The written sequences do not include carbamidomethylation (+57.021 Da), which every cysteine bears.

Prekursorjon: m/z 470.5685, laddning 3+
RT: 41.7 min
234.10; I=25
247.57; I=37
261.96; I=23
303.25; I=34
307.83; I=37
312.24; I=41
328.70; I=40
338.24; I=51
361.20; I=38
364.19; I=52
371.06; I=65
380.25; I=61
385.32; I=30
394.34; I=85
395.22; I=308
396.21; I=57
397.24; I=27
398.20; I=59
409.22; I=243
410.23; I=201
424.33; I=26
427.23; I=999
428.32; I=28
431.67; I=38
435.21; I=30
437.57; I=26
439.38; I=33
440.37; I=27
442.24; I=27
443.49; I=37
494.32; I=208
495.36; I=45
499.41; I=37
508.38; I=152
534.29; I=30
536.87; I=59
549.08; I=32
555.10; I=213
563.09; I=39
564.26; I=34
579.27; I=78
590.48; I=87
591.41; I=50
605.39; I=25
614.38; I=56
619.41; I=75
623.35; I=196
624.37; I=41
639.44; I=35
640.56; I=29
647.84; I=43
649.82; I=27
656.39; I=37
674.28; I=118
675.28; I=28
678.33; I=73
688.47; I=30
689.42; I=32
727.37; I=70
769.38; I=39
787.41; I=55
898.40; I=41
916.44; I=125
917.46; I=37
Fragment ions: 338.24 = y_2 +YR, 395.22 = y_3 +G, 494.32 = y_4 +V, 623.35 = y_5 +E, 619.41 = y_11++, 674.28 = b_7, 787.41 = b_8 +I, 394.34 = b_8++, 916.44 = b_9 +E, 508.38 = b_10++ +V, 396.21 = y_3 13C, 495.36 = y_4 13C, 624.37 = y_5 13C, 675.28 = b_7 13C, 917.46 = b_9 13C
Best candidate: TATVEDGIEVGYR
Reliability: secure
Modifications: none
Bond coverage: 6 of 12
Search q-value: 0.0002
Source protein: Phospholipid-transporting ATPase DRS2 (DRS2, P39524)
Order taken from the database: T1-A2, T3-G7, Y12-R13

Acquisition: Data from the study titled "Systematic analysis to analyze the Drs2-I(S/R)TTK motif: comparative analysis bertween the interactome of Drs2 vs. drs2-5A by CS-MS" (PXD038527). Organism: Saccharomyces cerevisiae. The sample: material: cells; treatment: DSSO crosslinking 2.5 mM; extract: GFP-Trap pull-down. The digest was prepared with trypsin. Instrument: LTQ Orbitrap Velos; fragmentation: CID. Fragment m/z values are accurate only to about 0.5.